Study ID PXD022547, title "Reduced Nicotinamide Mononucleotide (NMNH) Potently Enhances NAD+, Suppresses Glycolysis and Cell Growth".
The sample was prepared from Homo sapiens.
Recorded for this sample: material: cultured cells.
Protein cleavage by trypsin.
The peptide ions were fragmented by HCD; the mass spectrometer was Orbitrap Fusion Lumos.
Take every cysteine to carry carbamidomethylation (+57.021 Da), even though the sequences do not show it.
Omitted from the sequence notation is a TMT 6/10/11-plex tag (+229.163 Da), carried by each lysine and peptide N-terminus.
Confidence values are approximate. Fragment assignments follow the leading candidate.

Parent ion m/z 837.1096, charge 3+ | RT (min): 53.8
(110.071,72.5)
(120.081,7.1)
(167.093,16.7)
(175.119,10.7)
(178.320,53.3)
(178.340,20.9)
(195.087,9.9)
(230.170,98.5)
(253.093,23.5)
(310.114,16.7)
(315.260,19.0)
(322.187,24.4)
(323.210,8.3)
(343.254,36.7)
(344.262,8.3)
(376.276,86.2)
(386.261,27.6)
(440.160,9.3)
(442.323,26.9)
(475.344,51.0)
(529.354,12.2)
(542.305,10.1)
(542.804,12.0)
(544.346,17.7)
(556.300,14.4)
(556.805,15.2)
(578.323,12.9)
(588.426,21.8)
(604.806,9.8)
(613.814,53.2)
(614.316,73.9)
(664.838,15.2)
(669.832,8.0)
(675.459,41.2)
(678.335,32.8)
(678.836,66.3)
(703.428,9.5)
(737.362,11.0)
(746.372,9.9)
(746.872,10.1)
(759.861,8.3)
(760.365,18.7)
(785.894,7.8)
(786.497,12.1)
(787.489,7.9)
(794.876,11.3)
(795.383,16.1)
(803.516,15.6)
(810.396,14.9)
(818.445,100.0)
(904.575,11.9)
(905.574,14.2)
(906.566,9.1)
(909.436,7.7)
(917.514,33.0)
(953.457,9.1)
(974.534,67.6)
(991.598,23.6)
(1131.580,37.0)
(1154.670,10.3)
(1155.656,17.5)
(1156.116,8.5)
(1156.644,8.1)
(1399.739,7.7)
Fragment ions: {"376.276": "y1", "475.344": "y2", "588.426": "y3", "675.459": "y4", "803.516": "y5", "904.575": "y6", "991.598": "y7", "1154.670": "y8", "343.254": "b1", "442.323": "b2", "529.354": "b3", "818.445": "b6", "917.514": "b7", "974.534": "b8", "556.300": "b9^2", "613.814": "b10^2", "678.335": "b11^2", "759.861": "b12^2", "786.497": "y5-NH3", "604.806": "b10-H2O^2", "315.260": "a1", "167.093": "internal GH-CO", "195.087": "internal GH", "253.093": "internal HD", "310.114": "internal GHD", "110.071": "Imm-H", "230.170": "whole tag", "556.805": "b9^2 isotope", "614.316": "b10^2 isotope"}
Best candidate: IVSSSDVGHDEYSTQSLVK, firm, 99%
Calculated monoisotopic mass: 2508.3113 Da; Error: -1.7 ppm; Backbone bonds with an ion: 16 of 18; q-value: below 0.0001; Protein match: Spectrin beta chain, non-erythrocytic 1 (SPTBN1, Q01082); Species: Homo sapiens; Measured neutral mass: 2508.307 Da